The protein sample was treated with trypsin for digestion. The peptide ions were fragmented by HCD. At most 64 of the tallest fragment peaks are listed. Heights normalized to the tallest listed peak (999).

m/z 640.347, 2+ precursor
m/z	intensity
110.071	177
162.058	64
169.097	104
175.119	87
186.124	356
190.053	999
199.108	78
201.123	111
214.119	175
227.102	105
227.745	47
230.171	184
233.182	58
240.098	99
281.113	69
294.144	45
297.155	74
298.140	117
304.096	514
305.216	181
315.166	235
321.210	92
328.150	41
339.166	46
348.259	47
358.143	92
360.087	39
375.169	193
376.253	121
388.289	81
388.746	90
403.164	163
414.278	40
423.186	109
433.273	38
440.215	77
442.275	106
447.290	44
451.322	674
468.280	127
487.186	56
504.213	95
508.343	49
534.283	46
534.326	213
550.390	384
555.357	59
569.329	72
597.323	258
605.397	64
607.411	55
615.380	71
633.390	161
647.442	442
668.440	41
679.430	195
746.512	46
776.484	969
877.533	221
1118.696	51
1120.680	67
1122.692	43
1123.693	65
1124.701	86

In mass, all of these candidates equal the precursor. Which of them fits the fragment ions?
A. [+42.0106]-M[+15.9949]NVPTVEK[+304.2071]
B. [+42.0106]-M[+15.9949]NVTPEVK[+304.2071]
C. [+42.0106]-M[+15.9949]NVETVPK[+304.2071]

Answer: B
b and y ions matched: 6 for A, 10 for B and 6 for C.

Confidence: 99%
Fragment annotation: 162.058 a1, 186.124 int NV-CO, 190.053 b1, 199.108 int TP, 201.123 int VT, 214.119 int NV, 227.102 int PE, 240.098 b2-CH4SO, 297.155 int NVT-H2O, 304.096 b2, 305.216 whole tag, 315.166 int NVT, 328.150 int TPE, 339.166 b3-CH4SO, 375.169 a3, 388.746 y4++, 403.164 b3, 440.215 b4-CH4SO, 451.322 y1, 487.186 b4-NH3, 504.213 b4, 550.390 y2, 679.430 y3, 776.484 y4, 877.533 y5